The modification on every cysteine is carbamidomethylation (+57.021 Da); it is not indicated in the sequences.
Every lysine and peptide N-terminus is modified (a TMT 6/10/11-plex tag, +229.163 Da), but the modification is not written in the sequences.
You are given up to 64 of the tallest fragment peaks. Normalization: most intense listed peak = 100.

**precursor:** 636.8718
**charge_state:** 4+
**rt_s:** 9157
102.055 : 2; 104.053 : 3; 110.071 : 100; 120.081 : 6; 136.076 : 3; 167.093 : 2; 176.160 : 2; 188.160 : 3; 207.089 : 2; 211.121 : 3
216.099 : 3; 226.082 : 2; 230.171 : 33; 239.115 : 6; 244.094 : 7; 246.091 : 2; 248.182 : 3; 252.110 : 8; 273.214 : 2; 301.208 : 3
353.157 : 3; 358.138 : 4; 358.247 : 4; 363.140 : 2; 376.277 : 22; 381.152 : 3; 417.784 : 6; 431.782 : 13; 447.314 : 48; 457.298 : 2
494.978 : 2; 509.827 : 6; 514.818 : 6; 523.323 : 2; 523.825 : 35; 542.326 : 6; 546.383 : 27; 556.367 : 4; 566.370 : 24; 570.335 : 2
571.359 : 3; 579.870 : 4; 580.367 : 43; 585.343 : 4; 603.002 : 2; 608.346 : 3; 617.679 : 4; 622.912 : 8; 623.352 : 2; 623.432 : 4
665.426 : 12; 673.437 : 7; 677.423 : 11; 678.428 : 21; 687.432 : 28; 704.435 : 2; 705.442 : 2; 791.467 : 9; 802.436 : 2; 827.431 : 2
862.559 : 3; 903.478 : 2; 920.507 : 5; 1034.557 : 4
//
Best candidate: AGKFPSLLTHNENMVAK
Probability correct: 99%
Mods: only the fixed ones
Molecular formula: C106[13C]12H193N26[15N]3O30S
Calculated mass: 2543.4502 Da
Precursor mass error: +3.1 ppm
Source protein: Large ribosomal subunit protein uL1 (Rpl10a, P53026)
Precursor neutral mass: 2543.458 Da
Order taken from the database: G2-K3, P5-S6, L8-T9
Fragment matches:
immonium E: 102.055
immonium M: 104.053
immonium H: 110.071
immonium F: 120.081
int(TH-28): 211.121
int(NE-28): 216.099
int(NE-18): 226.082
tag ion: 230.171
int(TH): 239.115
int(NE): 244.094
int(NM): 246.091
int(HN): 252.110
a1: 273.214
b1: 301.208
int(THN): 353.157
int(NEN): 358.138
b3^2: 358.247
int(HNE-18): 363.140
y1: 376.277
int(HNE): 381.152
b4^2: 431.782
y2: 447.314
b6-18^2: 514.818
b6^2: 523.825
b11^3: 542.326
y3: 546.383
b7-18^2: 571.359
b7^2: 580.367
b12^3: 585.343
b13^3: 623.352
y4: 677.423
b9-18^2: 678.428
b9^2: 687.432
y5: 791.467
b4: 862.559
y6-17: 903.478
y6: 920.507
y7: 1034.557

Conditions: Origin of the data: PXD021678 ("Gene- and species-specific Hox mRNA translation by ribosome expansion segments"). Species of origin: Mus musculus. Sample details: strain: C3H/10T1/2; material: cell lysate; extract: 4xS1m aptamer RNA pulldown, RNase A eluate. Digested with trypsin. Mass spectrometer LTQ Orbitrap Elite, fragmentation HCD.